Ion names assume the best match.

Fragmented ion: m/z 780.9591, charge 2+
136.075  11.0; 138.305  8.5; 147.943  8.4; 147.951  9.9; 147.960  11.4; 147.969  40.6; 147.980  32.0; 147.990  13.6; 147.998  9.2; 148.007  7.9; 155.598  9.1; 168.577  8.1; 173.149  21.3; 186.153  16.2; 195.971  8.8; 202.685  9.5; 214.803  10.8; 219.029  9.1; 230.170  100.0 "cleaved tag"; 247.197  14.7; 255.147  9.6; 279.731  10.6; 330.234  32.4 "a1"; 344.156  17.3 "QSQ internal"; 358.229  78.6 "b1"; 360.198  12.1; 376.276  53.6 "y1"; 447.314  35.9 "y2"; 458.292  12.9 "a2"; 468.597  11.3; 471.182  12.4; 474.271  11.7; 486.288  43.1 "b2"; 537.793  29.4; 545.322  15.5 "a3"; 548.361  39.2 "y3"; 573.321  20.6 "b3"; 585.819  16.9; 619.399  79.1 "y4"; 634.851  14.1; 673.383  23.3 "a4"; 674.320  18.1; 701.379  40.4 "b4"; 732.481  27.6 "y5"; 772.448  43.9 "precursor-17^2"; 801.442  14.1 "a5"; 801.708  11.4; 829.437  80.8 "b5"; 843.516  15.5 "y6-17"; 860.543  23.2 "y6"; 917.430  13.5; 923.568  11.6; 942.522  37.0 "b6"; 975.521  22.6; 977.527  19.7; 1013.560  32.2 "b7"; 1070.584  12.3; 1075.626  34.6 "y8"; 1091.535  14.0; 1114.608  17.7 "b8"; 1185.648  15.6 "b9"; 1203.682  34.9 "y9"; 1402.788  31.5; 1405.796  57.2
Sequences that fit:
1) [+229.1629]-QQSQQIATAK[+229.1629] 99%
Mods: a TMT 6/10/11-plex tag on the N-terminus and a TMT 6/10/11-plex tag on K10; Mass error: -0.0 ppm; Intensity explained: 62%; Precursor neutral mass: 1559.904 Da; Order taken from the database: none

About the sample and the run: Organism(s): Canis lupus familiaris. Cleavage enzyme: trypsin. Analysis was carried out on Orbitrap Fusion Lumos.